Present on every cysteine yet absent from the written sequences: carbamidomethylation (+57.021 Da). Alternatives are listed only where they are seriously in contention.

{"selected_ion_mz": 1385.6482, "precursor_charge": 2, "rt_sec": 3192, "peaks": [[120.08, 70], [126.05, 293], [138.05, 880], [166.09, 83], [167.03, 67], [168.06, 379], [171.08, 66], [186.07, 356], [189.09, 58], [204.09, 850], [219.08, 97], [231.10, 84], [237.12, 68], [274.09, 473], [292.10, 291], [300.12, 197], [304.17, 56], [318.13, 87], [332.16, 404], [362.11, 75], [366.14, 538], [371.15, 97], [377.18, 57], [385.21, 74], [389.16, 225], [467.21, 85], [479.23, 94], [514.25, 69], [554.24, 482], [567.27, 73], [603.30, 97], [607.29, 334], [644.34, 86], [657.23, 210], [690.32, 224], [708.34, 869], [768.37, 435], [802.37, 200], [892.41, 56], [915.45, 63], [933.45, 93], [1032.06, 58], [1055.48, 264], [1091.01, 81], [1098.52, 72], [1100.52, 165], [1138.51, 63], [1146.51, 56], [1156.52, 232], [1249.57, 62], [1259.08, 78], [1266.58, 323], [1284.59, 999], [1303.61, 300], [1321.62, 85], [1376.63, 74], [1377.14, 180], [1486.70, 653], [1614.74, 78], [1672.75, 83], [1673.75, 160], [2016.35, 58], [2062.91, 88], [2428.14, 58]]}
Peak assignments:
166.09 → y1 +F
237.12 → y2 +A
467.21 → y4 +TE
554.24 → y5 +S
768.37 → y7 +TL
1098.52 → y11
1486.70 → y14 +PYQ
1614.74 → y15 +Q
219.08 → b2 +M(ox)A
332.16 → b3 +L
479.23 → b4 +F
607.29 → b5 +Q
708.34 → b6 +T
892.41 → b8 +PS
1055.48 → b9 +Y
1156.52 → b10 +T
1284.59 → b11 +Q
1672.75 → b14 +PYQ
644.34 → b6-CH4SO
690.32 → b6-H2O
1138.51 → b10-H2O
1266.58 → b11-H2O
304.17 → a3
1376.63 → precursor-H2O++
1377.14 → precursor-NH3++
171.08 → int(ST-H2O)
189.09 → int(ST)
231.10 → int(TE)
300.12 → int(STE-H2O)
318.13 → int(STE)
377.18 → int(FQT)
389.16 → int(STEA)
120.08 → immonium F
1673.75 → b14 iso1
Proposed peptide: M(ox)ALFQTPSYTQPYQGSSVTLSTEAF
Assignment confidence: 0.99
Mods: oxidation on M1; Formula: C124H184N28O42S; Precursor mass error: -0.9 ppm; Species: Homo sapiens

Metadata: Organism(s): Homo sapiens. The study characterizes chondroitin sulfate linkage and heavy-chain cross-linkage region glycopeptides of the inter-alpha-trypsin inhibitor complex (bikunin) from human plasma, urine and cerebrospinal fluid. Tryptic glycopeptides were enriched by strong anion exchange with stepwise NaCl elution, partially depolymerized with chondroitinase ABC, and analyzed by LC-MS/MS under varying HCD conditions, including sodium adduct analysis and beta elimination. The sample: material: urine. Fragmentation: HCD.